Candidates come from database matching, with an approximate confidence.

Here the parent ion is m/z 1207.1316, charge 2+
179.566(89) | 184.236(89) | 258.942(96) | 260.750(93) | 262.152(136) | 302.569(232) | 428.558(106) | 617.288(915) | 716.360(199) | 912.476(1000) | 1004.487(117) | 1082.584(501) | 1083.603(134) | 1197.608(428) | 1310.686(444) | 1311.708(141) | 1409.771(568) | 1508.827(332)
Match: LEEGLDTFVVIDGLPVVPEESR, 90%
Modified residues: none
Bonds covered: 9 of 21
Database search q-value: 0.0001
Protein match: Eukaryotic translation initiation factor 3 subunit B (PRT1, A0A1L9UT52)
Residues whose order the peaks leave open: L1-F8, G13-L14, P15-V16, P18-E20, S21-R22
Fragment annotation: 262.152 y2 | 617.288 y5 | 716.360 y6 | 912.476 y8 | 1004.487 b9 | 1082.584 y10 | 1197.608 y11 | 1310.686 y12 | 1409.771 y13 | 1508.827 y14

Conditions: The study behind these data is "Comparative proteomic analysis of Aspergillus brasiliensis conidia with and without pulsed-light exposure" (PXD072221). Organism: Aspergillus brasiliensis CBS 101740. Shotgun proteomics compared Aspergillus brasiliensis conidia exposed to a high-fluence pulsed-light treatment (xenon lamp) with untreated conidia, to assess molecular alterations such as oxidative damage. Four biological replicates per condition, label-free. The sample: strain: CBS 101740; material: conidia; treatment: untreated control; dose: 0 J/cm2. enzyme=trypsin. These spectra were measured on Q Exactive HF.